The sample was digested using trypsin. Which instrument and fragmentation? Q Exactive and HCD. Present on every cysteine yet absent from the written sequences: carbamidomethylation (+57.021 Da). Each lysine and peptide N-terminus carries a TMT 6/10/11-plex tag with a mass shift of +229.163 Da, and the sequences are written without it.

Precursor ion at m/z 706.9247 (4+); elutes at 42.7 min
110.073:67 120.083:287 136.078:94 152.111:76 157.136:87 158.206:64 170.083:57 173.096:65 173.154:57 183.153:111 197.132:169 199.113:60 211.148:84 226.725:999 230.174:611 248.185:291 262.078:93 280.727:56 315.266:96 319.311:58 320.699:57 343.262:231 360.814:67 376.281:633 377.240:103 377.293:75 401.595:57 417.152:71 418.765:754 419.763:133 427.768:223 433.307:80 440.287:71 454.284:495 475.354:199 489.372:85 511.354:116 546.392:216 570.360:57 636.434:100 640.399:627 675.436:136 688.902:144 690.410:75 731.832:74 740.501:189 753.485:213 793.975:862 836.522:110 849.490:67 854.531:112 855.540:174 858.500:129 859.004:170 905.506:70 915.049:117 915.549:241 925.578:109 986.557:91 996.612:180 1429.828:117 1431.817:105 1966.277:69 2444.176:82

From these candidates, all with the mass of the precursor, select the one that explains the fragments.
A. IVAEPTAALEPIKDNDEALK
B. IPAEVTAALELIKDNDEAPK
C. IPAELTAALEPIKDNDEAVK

Candidate C: IPAELTAALEPIKDNDEAVK.

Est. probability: 99%
Explained peaks: 230.17 (tag ion); 315.27 (a(1)); 343.26 (b(1)); 376.28 (y(1)); 475.35 (y(2)); 511.35 (b(3)); 546.39 (y(3)); 640.40 (b(4)); 675.44 (y(4)); 688.90 (y(8)²⁺); 753.49 (b(5)); 793.98 (y(10)²⁺); 836.52 (b(6)-H2O); 849.49 (y(11)-H2O²⁺); 854.53 (b(6)); 858.50 (y(11)²⁺); 859.00 (y(11)²⁺ 13C); 915.05 (y(12)²⁺); 915.55 (y(12)²⁺ 13C); 925.58 (b(7)); 996.61 (b(8))